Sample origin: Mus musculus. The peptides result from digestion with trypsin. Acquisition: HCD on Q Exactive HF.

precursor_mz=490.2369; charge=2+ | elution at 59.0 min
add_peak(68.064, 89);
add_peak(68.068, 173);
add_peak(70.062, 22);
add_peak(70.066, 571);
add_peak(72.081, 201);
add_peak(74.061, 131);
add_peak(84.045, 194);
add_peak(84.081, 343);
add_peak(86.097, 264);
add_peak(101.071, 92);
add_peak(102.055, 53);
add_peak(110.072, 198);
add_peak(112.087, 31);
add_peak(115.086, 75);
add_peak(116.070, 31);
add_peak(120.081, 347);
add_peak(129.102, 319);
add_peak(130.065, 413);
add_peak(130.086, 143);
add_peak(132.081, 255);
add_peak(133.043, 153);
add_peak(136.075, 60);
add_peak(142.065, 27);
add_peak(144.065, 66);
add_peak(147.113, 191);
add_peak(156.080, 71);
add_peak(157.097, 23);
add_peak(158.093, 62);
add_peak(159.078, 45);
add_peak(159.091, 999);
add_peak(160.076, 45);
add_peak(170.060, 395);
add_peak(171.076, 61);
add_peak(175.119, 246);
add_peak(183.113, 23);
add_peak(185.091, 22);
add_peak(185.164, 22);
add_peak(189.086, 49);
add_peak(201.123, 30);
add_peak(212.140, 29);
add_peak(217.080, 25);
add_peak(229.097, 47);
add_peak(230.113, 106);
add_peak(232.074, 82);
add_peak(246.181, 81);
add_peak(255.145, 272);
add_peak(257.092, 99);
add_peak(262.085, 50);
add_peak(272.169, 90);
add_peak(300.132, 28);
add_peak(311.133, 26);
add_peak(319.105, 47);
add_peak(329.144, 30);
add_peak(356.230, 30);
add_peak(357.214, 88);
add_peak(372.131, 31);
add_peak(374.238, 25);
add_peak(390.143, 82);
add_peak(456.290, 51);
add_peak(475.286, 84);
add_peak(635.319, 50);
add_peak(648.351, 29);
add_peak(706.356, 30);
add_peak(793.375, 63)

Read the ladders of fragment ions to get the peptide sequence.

Neutral precursor mass: 978.459 Da, from m/z 490.2369 at charge 2+.

We read the y series from the C-terminus, starting from water plus a proton (19.018):
y1 147.113: +128.095 = K
y2 246.181: +99.068 = V
y3 374.238: +128.057 = Q
y4 475.286: +101.048 = T
y5 635.319: +160.033 = C(+57.02)
y6 706.356: +71.037 = A
y7 793.375: +87.019 = S
MH+ exceeds the last y ion by 186.09, corresponding to W

Answer: the peptide is WSAC[Carbamidomethyl]TQVK, with calculated mass 978.459 Da.

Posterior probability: 99%
Fragment assignments:
ion	m/z
W immonium	159.091
K-NH3 immonium	84.081
y1-H2O+	129.102
V immonium	72.081
Q-NH3 immonium	84.045
y1+	147.113
C(cam) immonium	133.043
y1-NH3+	130.086
T immonium	74.061
Q immonium	101.071
y3-NH3+	357.214
y4+	475.286
internal C[Carbamidomethyl]TQ	390.143
y2+	246.181
y7+	793.375
y5+	635.319
internal SAC[Carbamidomethyl]	319.105
internal C[Carbamidomethyl]TQ-H2O	372.131
y3-H2O+	356.230
y6+	706.356
y3+	374.238